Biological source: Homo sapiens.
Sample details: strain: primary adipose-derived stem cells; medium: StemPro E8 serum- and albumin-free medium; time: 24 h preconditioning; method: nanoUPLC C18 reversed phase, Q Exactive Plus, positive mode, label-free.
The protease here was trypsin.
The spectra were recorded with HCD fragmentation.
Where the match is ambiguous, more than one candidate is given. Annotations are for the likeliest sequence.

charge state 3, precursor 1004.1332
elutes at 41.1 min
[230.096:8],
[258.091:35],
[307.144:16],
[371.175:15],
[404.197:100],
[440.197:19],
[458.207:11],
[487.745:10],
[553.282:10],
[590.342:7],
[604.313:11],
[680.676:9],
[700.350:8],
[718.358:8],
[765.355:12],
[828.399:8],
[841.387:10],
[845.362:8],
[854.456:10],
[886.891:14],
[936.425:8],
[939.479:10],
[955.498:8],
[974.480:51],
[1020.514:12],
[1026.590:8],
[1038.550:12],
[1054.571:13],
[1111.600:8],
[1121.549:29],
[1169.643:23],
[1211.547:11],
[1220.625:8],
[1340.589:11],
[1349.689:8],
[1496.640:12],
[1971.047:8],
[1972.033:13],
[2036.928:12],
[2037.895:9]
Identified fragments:
230.096 int PC(cam)-CO
258.091 int PC(cam)
307.144 y2+
371.175 int PC(cam)L
404.197 y3+
458.207 int PC(cam)LS
487.745 y8++
590.342 b5+
604.313 y5+
765.355 b13++
854.456 b7+
886.891 b15-H2O++
936.425 b16-H2O++
955.498 b8+
974.480 y8+
1054.571 b9+
1111.600 b10+
1121.549 y9+
1220.625 y10+
2036.928 b17+
2037.895 y17-H2O+
Peptide: RGFTKTYTVGC(cam)EEC(cam)TVFPC(cam)LSIPC(cam)K
ID confidence: high, 99%
Elemental formula: C130H204N34O40S4; Calculated mass: 3009.3857 Da; Explained intensity: 66%; Bond coverage: 12 of 24; Taxon: Homo sapiens; Neutral mass: 3009.378 Da; Stretches of unproven order: R1-K5, T6-Y7, C11-E13, C14-T15, P18-L20, S21-I22, C24-K25